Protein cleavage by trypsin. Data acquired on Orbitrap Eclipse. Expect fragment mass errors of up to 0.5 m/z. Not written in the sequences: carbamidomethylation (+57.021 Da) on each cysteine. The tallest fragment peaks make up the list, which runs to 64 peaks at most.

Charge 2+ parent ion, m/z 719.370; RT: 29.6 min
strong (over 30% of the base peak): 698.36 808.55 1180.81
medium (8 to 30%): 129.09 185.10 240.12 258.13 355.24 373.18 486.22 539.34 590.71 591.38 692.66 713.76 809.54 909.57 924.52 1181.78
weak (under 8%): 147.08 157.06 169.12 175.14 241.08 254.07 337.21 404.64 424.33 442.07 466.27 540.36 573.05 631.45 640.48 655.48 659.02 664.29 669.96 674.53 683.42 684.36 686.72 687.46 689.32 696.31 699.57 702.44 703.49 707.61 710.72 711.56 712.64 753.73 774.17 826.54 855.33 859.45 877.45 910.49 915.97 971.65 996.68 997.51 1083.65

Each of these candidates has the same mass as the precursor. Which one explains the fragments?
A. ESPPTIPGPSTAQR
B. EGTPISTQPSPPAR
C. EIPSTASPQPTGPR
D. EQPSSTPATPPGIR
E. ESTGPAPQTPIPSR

Best fit: D

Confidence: almost certain
Peak assignments: 808.55 y8; 1180.81 y12; 809.54 y8 13C; 539.34 y5; 1181.78 y12 13C; 240.12 b2-H2O; 590.71 y12 2+; 355.24 b3; 258.13 b2; 909.57 y9; 1083.65 y11; 175.14 y1; 337.21 b3-H2O; 910.49 y9 13C; 540.36 y5 13C; 640.48 y6